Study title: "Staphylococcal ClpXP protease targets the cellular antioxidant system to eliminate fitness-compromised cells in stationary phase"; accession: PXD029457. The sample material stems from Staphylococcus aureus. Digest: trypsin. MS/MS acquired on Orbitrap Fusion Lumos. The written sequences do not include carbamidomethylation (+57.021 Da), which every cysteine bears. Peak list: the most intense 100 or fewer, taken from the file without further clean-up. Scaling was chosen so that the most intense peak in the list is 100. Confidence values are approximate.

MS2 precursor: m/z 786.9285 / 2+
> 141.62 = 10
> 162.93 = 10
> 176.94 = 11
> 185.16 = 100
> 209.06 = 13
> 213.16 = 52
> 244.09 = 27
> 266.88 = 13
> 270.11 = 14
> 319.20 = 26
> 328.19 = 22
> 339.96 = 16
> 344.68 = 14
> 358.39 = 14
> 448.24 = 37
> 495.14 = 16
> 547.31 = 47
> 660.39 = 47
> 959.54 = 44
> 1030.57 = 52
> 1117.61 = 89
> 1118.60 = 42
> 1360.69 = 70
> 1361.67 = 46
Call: VIDQSAEK(ac)IVETAK
ID confidence: fairly confident
Formula: C68H117N17O25; Theoretical neutral mass: 1571.8407 Da; Mass error: +1.1 ppm; Share of listed intensity explained: 67%; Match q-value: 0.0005; From protein: Small ribosomal subunit protein uS10 (rpsJ, Q931G5); Position in protein: 17-30; Species: Staphylococcus aureus; Observed mass: 1571.842 Da; Residues the ladder does not order: V1-I2, S5-A6, E7-K8, T12-K14
Assigned peaks: 185.16 (a2) | 213.16 (b2) | 244.09 (internal-DQ) | 319.20 (y3) | 328.19 (b3) | 448.24 (y4) | 547.31 (y5) | 660.39 (y6) | 959.54 (y8) | 1117.61 (y10) | 1360.69 (y12)